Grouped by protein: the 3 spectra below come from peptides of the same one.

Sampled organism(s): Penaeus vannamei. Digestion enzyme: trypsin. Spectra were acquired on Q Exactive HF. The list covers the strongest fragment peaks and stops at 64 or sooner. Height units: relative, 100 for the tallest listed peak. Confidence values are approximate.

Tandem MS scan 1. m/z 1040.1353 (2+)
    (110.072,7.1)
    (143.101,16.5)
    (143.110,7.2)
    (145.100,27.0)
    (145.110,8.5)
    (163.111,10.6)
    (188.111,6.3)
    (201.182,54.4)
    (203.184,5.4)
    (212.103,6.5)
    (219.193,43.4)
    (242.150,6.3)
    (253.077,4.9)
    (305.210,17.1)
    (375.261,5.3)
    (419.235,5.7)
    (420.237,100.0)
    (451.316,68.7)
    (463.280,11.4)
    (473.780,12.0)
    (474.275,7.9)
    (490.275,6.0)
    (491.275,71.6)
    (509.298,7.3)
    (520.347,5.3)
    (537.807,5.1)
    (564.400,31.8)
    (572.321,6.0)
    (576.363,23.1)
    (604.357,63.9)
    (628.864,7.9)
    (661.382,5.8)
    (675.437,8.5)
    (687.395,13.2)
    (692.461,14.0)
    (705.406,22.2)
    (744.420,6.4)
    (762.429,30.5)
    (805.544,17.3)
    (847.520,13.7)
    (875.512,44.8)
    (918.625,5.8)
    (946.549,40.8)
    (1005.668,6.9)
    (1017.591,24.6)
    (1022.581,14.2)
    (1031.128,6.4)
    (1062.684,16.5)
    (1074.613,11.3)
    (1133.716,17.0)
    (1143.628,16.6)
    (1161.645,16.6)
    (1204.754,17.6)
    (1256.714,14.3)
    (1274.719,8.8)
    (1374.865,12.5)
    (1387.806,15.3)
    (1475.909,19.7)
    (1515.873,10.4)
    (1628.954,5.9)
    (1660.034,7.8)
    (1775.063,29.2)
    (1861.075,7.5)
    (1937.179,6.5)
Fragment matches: 451.32 [y(1) +K(+304.21)] | 564.40 [y(2) +L] | 692.46 [y(3) +Q] | 805.54 [y(4) +L] | 918.63 [y(5) +I] | 1005.67 [y(6) +S] | 1062.68 [y(7) +G] | 1133.72 [y(8) +A] | 1204.75 [y(9) +A] | 1374.87 [y(11) +GL] | 1475.91 [y(12) +T] | 1660.03 [y(14) +AI] | 420.24 [b(1) +(+304.21)-D] | 491.28 [b(2) +A] | 604.36 [b(3) +I] | 705.41 [b(4) +T] | 762.43 [b(5) +G] | 875.51 [b(6) +L] | 946.55 [b(7) +A] | 1017.59 [b(8) +A] | 1074.61 [b(9) +G] | 1161.65 [b(10) +S] | 1274.72 [b(11) +I] | 1387.81 [b(12) +L] | 1515.87 [b(13) +Q] | 1628.95 [b(14) +L] | 675.44 [y(3)-17] | 687.40 [b(4)-18] | 744.42 [b(5)-18] | 1143.63 [b(10)-18] | 1256.71 [b(11)-18] | 463.28 [a(2)] | 576.36 [a(3)] | 847.52 [a(6)] | 1031.13 [prec-18(2+)] | 242.15 [internal LQ] | 305.21 [whole tag]
Peptide: (+304.21)-DAITGLAAGSILQLK(+304.21), almost certain, 99%

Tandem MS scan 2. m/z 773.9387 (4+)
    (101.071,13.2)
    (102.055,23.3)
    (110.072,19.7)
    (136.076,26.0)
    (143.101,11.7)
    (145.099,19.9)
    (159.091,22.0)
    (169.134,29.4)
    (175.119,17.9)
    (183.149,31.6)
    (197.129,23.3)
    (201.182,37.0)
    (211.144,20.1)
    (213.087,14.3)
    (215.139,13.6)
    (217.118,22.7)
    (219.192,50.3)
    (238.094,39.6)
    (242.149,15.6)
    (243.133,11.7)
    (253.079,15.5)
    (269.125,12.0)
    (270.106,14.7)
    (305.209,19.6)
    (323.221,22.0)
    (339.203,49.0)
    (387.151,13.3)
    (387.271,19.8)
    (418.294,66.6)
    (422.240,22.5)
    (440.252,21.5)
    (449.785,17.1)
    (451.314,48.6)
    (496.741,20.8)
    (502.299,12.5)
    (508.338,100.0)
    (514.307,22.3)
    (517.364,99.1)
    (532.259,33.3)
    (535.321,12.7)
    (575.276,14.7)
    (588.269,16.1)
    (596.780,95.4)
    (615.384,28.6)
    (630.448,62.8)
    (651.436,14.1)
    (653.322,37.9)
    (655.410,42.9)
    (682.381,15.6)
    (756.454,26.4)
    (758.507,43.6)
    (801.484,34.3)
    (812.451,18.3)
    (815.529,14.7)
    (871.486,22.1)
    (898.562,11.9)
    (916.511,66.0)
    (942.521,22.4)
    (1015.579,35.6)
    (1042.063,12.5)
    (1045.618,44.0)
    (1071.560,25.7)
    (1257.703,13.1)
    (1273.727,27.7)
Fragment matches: 451.31 [y(1) +K(+304.21)] | 508.34 [y(2) +G] | 655.41 [y(3) +F] | 756.45 [y(4) +T] | 871.49 [y(5) +D] | 942.52 [y(6) +A] | 1071.56 [y(7) +E] | 812.45 [y(12)(2+)] | 418.29 [b(1) +(+304.21)-L] | 517.36 [b(2) +V] | 630.45 [b(3) +I] | 758.51 [b(4) +Q] | 815.53 [b(5) +G] | 1045.62 [b(7) +TE] | 1273.73 [b(9) +ID] | 898.56 [b(6)-18] | 339.20 [internal PIQ] | 440.25 [internal PIQT] | 535.32 [internal PVPIQ] | 101.07 [Q immonium] | 102.06 [E immonium] | 305.21 [whole tag]
Peptide: (+304.21)-LVIQGTEIDPVPIQTLEADTFGK(+304.21), almost certain, 99%

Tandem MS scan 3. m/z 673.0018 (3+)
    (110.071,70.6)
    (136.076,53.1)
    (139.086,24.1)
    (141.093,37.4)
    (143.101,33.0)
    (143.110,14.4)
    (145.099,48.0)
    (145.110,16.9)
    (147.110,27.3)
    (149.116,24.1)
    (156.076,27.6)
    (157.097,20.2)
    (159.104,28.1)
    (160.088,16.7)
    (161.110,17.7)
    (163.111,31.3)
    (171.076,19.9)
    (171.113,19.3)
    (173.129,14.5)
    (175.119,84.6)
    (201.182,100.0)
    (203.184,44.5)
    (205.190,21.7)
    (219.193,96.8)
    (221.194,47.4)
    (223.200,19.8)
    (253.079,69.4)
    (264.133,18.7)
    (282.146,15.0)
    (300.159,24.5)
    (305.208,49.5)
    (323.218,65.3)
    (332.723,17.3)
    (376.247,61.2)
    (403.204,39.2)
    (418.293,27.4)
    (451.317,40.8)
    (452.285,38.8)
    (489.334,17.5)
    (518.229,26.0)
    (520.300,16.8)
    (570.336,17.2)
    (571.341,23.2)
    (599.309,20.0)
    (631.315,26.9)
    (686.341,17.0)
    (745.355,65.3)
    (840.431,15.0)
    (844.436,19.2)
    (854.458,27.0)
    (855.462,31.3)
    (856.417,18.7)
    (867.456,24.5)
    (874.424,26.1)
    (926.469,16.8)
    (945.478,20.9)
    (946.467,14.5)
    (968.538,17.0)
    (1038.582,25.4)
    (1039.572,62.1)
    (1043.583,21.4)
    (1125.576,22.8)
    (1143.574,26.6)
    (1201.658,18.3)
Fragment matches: 175.12 [y(1) +R] | 403.20 [y(3) +NN] | 518.23 [y(4) +D] | 631.32 [y(5) +L] | 745.36 [y(6) +N] | 844.44 [y(7) +V] | 945.48 [y(8) +T] | 1143.57 [y(10) +PT] | 452.29 [b(1) +(+304.21)-F] | 599.31 [b(2) +M(+15.99)] | 686.34 [b(3) +S] | 874.42 [b(5) +ST] | 1125.58 [y(10)-18] | 856.42 [b(5)-18]
Peptide: (+304.21)-FM(+15.99)SSTPTTVNLDNNR, almost certain, 99%

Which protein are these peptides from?
Oplophorus-luciferin 2-monooxygenase non-catalytic subunit (C7M84_006062, A0A423TG08).

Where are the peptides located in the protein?
LVIQGTEIDPVPIQTLEADTFGK (87-109), FMSSTPTTVNLDNNR (250-264), DAITGLAAGSILQLK (271-285).

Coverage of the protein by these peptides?
Residue count: 53 covered of 361 total (15%).